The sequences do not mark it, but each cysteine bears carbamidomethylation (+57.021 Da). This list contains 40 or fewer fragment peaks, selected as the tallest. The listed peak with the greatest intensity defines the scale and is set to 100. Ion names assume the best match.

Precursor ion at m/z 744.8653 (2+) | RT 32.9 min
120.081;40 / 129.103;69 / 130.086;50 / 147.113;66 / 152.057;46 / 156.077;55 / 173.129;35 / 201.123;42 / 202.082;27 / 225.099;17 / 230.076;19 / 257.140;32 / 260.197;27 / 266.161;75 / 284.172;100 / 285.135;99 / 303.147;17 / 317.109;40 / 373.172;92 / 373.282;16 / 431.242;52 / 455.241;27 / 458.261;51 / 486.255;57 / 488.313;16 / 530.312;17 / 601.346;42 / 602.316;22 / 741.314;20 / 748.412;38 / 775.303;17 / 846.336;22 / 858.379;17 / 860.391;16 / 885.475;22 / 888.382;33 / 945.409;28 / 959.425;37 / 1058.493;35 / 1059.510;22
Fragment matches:
* 147.113 = y1 +K
* 284.172 = y2 +H
* 431.242 = y3 +F
* 530.312 = y4 +V
* 601.346 = y5 +A
* 748.412 = y6 +F
* 885.475 = y7 +H
* 201.123 = b2 +IS
* 741.314 = b7
* 888.382 = b8 +F
* 959.425 = b9 +A
* 1058.493 = b10 +V
* 129.103 = y1-H2O
* 130.086 = y1-NH3
* 266.161 = y2-H2O
* 173.129 = a2
* 860.391 = a8
* 202.082 = int. SN
* 225.099 = int. SH
* 230.076 = int. ND
* 257.140 = int. HF-CO
* 285.135 = int. HF
* 317.109 = int. SND
* 455.241 = int. HFAV
* 120.081 = imm F
Top hit: ISNDSSHFAVFHK [0.99]
PTMs: none
Monoisotopic mass: 1487.7157 Da
Mass error: +0.2 ppm
Intensity explained: 67%
Backbone bonds with an ion: 8 of 12
Source protein: UDP-N-acetylmuramate--L-alanyl-gamma-D-glutamyl-meso-2,6-diaminoheptandioate ligase (mpl, B4F299)
Location: 252-264
Residues whose order the peaks leave open: I1-S2, N3-S6

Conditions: Species listed for the study: Candida albicans and Proteus mirabilis HI4320. Experimental condition: strain: HI4320; medium: KBM cell culture medium; treatment: none (unconditioned medium); time: 5 h. Digestion enzyme: trypsin. MS used: Q Exactive HF.